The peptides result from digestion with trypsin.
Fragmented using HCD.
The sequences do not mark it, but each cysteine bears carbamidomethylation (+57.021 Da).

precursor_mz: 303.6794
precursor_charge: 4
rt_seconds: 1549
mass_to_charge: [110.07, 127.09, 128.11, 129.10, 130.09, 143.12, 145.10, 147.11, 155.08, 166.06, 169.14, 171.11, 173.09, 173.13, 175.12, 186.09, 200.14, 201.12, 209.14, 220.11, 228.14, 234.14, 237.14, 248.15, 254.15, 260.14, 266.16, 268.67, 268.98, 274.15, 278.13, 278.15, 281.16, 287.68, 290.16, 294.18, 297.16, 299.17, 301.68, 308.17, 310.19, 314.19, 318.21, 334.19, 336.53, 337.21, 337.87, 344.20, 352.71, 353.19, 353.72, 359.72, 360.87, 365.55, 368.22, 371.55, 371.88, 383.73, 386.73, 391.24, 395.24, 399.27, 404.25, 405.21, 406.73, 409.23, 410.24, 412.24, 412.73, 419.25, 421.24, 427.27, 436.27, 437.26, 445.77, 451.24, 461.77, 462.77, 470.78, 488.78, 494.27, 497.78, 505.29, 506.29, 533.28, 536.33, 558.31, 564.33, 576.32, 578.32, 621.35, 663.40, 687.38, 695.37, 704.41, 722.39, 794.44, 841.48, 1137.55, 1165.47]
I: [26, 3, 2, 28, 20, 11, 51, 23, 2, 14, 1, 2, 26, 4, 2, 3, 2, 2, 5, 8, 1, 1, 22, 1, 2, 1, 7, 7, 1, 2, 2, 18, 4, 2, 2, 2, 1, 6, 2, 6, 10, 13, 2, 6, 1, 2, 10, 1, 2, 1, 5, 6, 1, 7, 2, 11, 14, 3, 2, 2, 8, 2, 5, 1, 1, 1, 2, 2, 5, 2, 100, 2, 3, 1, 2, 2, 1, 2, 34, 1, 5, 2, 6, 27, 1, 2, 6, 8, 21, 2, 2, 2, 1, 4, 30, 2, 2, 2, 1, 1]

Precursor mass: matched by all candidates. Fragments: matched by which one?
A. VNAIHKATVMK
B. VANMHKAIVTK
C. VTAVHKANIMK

Answer: C, VTAVHKANIMK. In terms of matched b and y ions, the counts are 4 for A, 3 for B and 16 for C.

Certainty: very high, 99%
Ions assigned:
ion	m/z
imm. H	110.07
y1-H2O	129.10
y1-NH3	130.09
internal AV-CO	143.12
internal TA-CO	145.10
y1	147.11
internal TA-H2O	155.08
internal AV	171.11
internal TA	173.09
a2	173.13
internal AN	186.09
internal KA	200.14
b2	201.12
internal VH-CO	209.14
internal NI	228.14
internal VH	237.14
b3-H2O	254.15
y2-H2O	260.14
internal HK	266.16
y2	278.15
y7^3	281.16
internal ANI	299.17
internal AVH	308.17
y8^3	314.19
y9^3	337.87
y6-NH3^2	344.20
y6^2	352.71
y10^3	371.55
y10^3 isotope	371.88
y3	391.24
y7-NH3^2	412.73
y7^2	421.24
internal KANI	427.27
internal AVHK	436.27
internal HKAN	451.24
y8^2	470.78
y9-NH3^2	497.78
y4	505.29
y9^2	506.29
y5	576.32
y6-NH3	687.38
y6	704.41
y7	841.48